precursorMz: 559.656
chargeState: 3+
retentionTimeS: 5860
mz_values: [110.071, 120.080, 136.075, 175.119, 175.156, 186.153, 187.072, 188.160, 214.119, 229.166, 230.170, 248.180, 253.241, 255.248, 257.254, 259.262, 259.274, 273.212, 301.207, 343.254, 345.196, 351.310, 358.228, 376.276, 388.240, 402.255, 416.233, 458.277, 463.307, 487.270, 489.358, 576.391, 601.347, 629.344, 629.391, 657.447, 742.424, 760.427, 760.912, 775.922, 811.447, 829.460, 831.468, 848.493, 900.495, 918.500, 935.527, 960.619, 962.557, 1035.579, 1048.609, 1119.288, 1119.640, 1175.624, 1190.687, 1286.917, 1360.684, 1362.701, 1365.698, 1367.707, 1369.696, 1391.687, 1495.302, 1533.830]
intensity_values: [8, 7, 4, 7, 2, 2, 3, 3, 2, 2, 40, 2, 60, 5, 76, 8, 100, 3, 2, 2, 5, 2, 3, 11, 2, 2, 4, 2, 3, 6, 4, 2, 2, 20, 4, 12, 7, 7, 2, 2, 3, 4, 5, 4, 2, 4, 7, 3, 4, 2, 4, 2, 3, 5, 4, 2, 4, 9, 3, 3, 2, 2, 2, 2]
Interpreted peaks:
  175.119 y1
  230.170 tag ion
  345.196 b1
  388.240 a2
  416.233 b2
  487.270 b3
  601.347 a5
  629.344 b5
  629.391 y3-NH3
  742.424 b6
  760.427 y4-NH3
  811.447 b7-H2O
  829.460 b7
  831.468 y5-NH3
  848.493 y5
  900.495 b8
  918.500 y6-NH3
  935.527 y6
  1048.609 y7
  1119.640 y8
  1190.687 y9
Peptide call: (tmt)-DAAAALSAMNK(tmt)R (99%)
Mods: a TMT 6/10/11-plex tag on the N-terminus and a TMT 6/10/11-plex tag on K11
Calculated mass: 1675.9445 Da
Explained intensity: 27%
Species: Mytilus galloprovincialis
Residues the ladder does not order: M9-K11

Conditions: The biological source of the sample is Mytilus galloprovincialis. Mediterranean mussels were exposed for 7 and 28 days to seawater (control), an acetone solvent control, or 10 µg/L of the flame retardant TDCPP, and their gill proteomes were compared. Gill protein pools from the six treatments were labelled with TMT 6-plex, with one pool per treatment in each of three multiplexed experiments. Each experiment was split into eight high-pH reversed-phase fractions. Proteolytic enzyme: trypsin. Tandem mass spectra were obtained on LTQ Orbitrap Elite.